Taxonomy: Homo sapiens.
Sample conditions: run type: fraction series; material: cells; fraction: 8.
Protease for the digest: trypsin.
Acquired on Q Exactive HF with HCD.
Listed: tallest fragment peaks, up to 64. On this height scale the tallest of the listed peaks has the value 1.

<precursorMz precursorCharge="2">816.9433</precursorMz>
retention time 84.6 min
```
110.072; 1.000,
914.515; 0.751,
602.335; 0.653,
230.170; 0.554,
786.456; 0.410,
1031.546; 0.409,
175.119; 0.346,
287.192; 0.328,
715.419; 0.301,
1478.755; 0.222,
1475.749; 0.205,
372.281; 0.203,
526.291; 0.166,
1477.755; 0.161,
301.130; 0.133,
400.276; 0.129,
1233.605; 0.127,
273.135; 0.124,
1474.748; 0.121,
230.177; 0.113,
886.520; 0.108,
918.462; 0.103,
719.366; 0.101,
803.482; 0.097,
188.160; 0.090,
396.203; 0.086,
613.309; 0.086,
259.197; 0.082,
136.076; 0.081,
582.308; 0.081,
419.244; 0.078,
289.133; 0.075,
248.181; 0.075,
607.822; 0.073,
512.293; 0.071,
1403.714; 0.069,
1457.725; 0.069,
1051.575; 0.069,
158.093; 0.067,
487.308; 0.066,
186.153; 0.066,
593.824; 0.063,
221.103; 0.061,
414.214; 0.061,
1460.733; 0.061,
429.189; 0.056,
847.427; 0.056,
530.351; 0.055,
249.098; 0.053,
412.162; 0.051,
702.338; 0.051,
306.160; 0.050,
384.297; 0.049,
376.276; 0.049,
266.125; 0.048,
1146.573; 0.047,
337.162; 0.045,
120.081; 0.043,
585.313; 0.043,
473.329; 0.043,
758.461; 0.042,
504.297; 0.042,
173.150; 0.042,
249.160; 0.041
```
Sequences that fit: {"(tmt)-GISDLAQHYLMR": "99%"}
PTMs: a TMT 6/10/11-plex tag on the N-terminus; Precursor error: +3.9 ppm; Backbone bonds with an ion: 11 of 11; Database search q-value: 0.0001; Protein: T-complex protein 1 subunit gamma (CCT3, P49368); Residues: 295-306; Species: Homo sapiens; Stretches of unproven order: none
Peaks accounted for:
175.119,y1
306.160,y2
419.244,y3
582.308,y4
719.366,y5
847.427,y6
918.462,y7
1031.546,y8
1146.573,y9
1233.605,y10
287.192,b1
400.276,b2
487.308,b3
602.335,b4
715.419,b5
786.456,b6
914.515,b7
1051.575,b8
526.291,b8 2+
607.822,b9 2+
158.093,y1-NH3
289.133,y2-NH3
702.338,y5-NH3
259.197,a1
372.281,a2
758.461,a6
886.520,a7
266.125,internal QH
273.135,internal HY-CO
301.130,internal HY
337.162,internal AQH
414.214,internal HYL
429.189,internal QHY
110.072,imm H
136.076,imm Y
230.170,tag ion